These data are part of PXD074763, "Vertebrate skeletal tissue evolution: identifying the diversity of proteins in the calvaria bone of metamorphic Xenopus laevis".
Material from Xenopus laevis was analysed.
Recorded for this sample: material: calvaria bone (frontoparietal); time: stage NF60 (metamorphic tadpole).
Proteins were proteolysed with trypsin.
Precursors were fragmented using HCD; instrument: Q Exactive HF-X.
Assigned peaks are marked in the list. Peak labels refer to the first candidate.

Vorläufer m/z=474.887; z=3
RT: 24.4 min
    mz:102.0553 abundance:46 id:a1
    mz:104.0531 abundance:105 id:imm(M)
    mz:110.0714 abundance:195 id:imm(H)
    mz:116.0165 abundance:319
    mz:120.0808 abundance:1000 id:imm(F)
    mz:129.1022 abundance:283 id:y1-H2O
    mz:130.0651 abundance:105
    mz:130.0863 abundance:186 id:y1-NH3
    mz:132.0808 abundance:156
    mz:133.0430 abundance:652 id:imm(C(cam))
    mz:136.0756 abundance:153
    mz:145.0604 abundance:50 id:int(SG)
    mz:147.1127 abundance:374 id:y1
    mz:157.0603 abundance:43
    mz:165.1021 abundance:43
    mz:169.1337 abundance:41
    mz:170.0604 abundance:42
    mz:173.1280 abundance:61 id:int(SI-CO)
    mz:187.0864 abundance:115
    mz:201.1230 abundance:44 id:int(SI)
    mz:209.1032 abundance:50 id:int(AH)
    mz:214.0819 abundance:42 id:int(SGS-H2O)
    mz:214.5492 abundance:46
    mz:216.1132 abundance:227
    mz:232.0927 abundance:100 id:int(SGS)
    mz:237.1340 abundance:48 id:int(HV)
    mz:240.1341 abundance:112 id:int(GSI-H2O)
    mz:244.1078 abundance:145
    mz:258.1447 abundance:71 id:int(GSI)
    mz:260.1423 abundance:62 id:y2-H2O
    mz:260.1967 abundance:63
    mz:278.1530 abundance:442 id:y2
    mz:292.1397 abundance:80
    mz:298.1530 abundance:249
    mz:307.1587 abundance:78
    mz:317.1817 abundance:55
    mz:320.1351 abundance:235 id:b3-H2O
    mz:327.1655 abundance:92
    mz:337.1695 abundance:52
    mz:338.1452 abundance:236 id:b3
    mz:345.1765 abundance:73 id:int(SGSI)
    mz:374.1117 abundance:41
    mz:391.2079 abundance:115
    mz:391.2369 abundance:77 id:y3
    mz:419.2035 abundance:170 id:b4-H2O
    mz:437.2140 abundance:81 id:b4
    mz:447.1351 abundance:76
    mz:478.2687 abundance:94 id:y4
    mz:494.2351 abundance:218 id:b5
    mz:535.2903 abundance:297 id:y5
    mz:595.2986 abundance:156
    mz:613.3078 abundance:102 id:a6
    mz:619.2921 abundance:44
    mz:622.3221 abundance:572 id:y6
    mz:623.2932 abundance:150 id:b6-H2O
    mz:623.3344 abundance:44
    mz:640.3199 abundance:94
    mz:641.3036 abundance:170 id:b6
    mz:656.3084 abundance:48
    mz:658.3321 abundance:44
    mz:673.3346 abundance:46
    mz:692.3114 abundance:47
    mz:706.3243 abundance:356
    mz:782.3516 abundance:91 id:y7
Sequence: EAHVGFC(cam)SGSIMK
How sure: 0.99
Modified residues: carbamidomethylation on C7; Formula: C60H95N17O19S2; Cleavages seen: 10 of 12; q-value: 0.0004; Precursor neutral mass: 1421.639 Da; Stretches of unproven order: E1-H3